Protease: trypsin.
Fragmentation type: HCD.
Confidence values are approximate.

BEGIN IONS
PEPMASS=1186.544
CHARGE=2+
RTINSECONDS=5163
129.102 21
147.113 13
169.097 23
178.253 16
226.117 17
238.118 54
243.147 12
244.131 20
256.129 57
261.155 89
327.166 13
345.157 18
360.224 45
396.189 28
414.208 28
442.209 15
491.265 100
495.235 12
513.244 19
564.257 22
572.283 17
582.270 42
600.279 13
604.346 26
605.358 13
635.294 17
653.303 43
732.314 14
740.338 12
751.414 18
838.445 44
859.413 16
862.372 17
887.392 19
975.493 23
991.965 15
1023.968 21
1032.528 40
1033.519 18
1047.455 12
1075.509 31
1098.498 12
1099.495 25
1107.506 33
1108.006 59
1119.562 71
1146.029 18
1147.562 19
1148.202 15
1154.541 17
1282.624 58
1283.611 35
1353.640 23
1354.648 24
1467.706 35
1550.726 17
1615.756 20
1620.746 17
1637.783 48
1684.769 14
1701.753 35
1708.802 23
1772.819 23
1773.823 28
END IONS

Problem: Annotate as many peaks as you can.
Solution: {"y1 +K": 147.113, "y2 +N": 261.155, "y3 +V": 360.224, "y4 +M": 491.265, "y5 +I": 604.346, "y6 +F": 751.414, "y7 +S": 838.445, "y9 +GH": 1032.528, "y10 +S": 1119.562, "y11 +Y": 1282.624, "y13 +NA": 1467.706, "y15 +SM[+15.9949]": 1701.753, "y16 +A": 1772.819, "y20(2+)": 1107.506, "b3 +GTP": 256.129, "b4 +A": 327.166, "b6 +SW": 600.279, "y1-H2O": 129.102, "y2-H2O": 243.147, "y2-NH3": 244.131, "y15-CH4SO": 1637.783, "y16-CH4SO": 1708.802, "y20-CH4SO(2+)": 1075.509, "y20-H2O(2+)": 1098.498, "b3-H2O": 238.118, "b5-H2O": 396.189, "b6-H2O": 582.270, "b7-H2O": 653.303, "b8-H2O": 740.338, "b20-H2O(2+)": 1047.455, "a6": 572.283, "prec-CH4SO(2+)": 1154.541, "internal-PA": 169.097, "internal-ASW": 345.157, "internal-PASW": 442.209, "internal-PASWA": 513.244, "y20(2+) isotope": 1108.006, "y16 isotope": 1773.823}

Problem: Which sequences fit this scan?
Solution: GTPASWASM[+15.9949]NAYSGHSFIMVNK (confident, 99%)

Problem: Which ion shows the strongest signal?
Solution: The ion y4 gives the peak at m/z 491.265; it corresponds to the last 4 residues (MVNK), charge 1+.

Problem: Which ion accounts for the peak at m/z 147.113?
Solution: Peak at m/z 147.113, assigned y1: the last residue (K), charge 1+.